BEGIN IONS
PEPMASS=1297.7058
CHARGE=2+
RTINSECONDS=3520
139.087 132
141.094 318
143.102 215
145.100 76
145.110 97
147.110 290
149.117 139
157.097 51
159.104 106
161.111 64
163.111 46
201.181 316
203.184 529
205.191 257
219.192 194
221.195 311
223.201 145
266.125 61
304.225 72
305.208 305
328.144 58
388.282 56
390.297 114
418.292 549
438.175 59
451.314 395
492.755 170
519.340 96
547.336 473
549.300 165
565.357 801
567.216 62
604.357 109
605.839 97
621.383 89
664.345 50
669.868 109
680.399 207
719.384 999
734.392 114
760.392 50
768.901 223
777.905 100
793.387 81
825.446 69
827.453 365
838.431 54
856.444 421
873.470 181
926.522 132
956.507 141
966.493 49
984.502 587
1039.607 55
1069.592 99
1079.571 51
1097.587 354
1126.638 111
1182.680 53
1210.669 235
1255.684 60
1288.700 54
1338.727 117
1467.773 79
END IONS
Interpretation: (itraq8)-LEGDHQLLQESLVFDNK(itraq8) at M+1
Chance of being right: 99%
Modified residues: an iTRAQ 8-plex tag on the N-terminus and an iTRAQ 8-plex tag on K17; Monoisotopic mass: 2592.4009 Da; Bond coverage: 15 of 16; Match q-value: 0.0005
Ions assigned: 451.314 is y1 +K(itraq8); 565.357 is y2 +N; 827.453 is y4 +FD; 926.522 is y5 +V; 1039.607 is y6 +L; 1126.638 is y7 +S; 1255.684 is y8 +E; 418.292 is b1 +(itraq8)-L; 547.336 is b2 +E; 604.357 is b3 +G; 719.384 is b4 +D; 856.444 is b5 +H; 984.502 is b6 +Q; 1097.587 is b7 +L; 1210.669 is b8 +L; 605.839 is b8++; 1338.727 is b9 +Q; 669.868 is b9++; 1467.773 is b10 +E; 734.392 is b10++; 777.905 is b11++ +S; 838.431 is b5-H2O; 966.493 is b6-H2O; 1079.571 is b7-H2O; 768.901 is b11-H2O++; 825.446 is b12-H2O++; 390.297 is a1; 519.340 is a2; 956.507 is a6; 1069.592 is a7; 1182.680 is a8; 1288.700 is prec-NH3++; 266.125 is internal-HQ; 438.175 is internal-GDHQ

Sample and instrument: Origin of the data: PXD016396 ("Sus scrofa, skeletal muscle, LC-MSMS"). In terms of species, the sample is from Sus scrofa domesticus. Protease used: trypsin. Acquired on Orbitrap Fusion with HCD.